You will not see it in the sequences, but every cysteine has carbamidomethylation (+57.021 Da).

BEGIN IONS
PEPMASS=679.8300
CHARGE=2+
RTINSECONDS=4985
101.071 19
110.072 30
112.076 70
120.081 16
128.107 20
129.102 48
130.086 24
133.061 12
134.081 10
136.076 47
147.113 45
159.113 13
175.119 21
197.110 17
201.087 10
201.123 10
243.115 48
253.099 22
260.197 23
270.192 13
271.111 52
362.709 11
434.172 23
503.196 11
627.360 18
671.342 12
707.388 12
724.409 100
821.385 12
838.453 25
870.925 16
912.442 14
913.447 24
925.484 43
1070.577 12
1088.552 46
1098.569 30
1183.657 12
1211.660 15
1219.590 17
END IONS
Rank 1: [Acetyl]-PMYSNPPLNGAR
Est. probability: 99%
Theoretical neutral mass: 1357.6449 Da | Precursor mass error: +0.4 ppm | Explained intensity: 55% | Bonds covered: 7 of 11 | Taxon: Homo sapiens | Order not fixed by the main ion series: P7-A11
Marked peaks:
112.076 → a1
136.076 → immonium Y
175.119 → y1
243.115 → a2
253.099 → b2-H2O
271.111 → b2
362.709 → y7++
434.172 → b3
503.196 → b4-H2O
627.360 → y6
707.388 → y7-NH3
724.409 → y7
838.453 → y8
925.484 → y9
1088.552 → y10
1219.590 → y11

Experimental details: This one is from Homo sapiens. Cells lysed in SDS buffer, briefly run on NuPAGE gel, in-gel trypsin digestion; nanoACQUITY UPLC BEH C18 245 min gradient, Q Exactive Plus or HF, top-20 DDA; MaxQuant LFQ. The sample: strain: OVISE; material: cultured cells; genotype: ARID1A mutant with tet-inducible wild-type ARID1A; treatment: vehicle (DMSO); time: 96 h; medium: RPMI 1640 with 10% fetal calf serum. Protease: trypsin. Frag. method: HCD.